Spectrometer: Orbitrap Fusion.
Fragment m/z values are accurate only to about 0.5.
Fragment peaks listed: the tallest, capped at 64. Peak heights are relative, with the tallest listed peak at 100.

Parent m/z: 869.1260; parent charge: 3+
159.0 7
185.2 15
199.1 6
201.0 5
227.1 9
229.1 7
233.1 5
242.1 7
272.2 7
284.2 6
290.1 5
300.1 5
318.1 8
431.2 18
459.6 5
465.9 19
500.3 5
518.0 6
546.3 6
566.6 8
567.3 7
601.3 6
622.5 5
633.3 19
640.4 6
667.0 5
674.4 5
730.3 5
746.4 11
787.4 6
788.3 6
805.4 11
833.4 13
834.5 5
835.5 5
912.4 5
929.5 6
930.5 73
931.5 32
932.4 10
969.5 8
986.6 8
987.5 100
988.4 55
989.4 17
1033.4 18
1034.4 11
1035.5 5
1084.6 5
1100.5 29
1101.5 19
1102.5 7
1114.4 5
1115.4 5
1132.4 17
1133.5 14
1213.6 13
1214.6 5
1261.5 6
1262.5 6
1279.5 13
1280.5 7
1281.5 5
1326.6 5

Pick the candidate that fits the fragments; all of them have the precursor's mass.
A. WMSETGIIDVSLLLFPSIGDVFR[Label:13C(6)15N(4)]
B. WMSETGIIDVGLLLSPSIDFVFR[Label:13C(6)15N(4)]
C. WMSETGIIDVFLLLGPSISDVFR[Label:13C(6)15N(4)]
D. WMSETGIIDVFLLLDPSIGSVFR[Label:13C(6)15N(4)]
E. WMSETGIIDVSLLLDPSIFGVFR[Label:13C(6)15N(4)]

Option C. How many b and y ions does each candidate match? 10 for A, 10 for B, 19 for C, 15 for D and 11 for E.

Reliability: 99%
Annotation:
  185.2 y1
  431.2 y3
  546.3 y4
  633.3 y5
  746.4 y6
  833.4 y7
  930.5 y8
  465.9 y8++
  987.5 y9
  1100.5 y10
  1213.6 y11
  318.1 b2
  805.4 b7
  1033.4 b9
  1132.4 b10
  1279.5 b11
  640.4 b11++
  912.4 y8-H2O
  969.5 y9-H2O
  835.5 y15-H2O++
  300.1 b2-H2O
  787.4 b7-H2O
  1114.4 b10-H2O
  1261.5 b11-H2O
  290.1 a2
  834.5 y7 isotope
  931.5 y8 isotope
  988.4 y9 isotope
  1034.4 b9 isotope
  1101.5 y10 isotope
  1133.5 b10 isotope
  1214.6 y11 isotope
  1262.5 b11-H2O isotope
  1280.5 b11 isotope